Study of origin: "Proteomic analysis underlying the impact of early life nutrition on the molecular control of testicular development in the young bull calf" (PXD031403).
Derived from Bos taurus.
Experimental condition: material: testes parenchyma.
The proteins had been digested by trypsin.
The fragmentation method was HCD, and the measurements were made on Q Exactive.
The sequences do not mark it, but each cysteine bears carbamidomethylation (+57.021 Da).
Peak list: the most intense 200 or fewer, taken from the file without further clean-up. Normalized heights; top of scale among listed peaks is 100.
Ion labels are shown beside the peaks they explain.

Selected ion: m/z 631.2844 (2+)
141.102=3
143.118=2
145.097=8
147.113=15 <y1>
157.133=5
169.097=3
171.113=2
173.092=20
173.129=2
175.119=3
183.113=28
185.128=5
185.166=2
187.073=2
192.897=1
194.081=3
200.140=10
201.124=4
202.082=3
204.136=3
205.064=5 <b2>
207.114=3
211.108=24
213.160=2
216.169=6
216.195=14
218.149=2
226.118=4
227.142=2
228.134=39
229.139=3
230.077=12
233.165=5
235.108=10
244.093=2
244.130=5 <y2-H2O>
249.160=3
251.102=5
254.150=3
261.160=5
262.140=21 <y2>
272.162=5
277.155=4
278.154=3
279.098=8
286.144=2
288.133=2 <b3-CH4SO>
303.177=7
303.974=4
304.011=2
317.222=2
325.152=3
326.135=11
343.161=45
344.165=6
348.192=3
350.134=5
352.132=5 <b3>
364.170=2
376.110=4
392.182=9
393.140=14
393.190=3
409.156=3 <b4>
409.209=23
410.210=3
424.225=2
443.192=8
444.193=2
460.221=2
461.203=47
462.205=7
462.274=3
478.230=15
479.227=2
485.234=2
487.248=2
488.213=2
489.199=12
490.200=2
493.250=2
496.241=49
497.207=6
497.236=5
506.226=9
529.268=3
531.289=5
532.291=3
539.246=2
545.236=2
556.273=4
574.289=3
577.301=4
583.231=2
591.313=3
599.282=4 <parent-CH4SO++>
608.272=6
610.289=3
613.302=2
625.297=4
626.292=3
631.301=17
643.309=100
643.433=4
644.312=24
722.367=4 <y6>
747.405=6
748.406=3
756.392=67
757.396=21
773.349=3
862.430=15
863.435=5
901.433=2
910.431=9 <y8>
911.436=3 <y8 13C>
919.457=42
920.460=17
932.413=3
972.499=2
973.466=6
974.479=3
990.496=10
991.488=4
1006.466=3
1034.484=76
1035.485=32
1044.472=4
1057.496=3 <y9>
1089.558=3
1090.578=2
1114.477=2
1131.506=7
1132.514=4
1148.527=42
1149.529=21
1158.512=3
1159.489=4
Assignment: M[+15.9949]GFGMAEFLDK
Est. probability: 85%
Close rivals: M[+15.9949]GFGMAELFDK [5%]
These differ by one swap of neighbours.
Modifications: oxidation on M1 | Precursor mass error: +1.9 ppm | Explained intensity: 6% | Organism: Bos taurus | Measured neutral mass: 1260.554 Da
Likely interfering peptide: LNDYIFSFDK (2+), giving b2 228.134, b3 343.161, y3 409.209, y4 496.241, b4 506.226, y5 643.309, y6 756.392, y7 919.457, y8 1034.484, y9 1148.527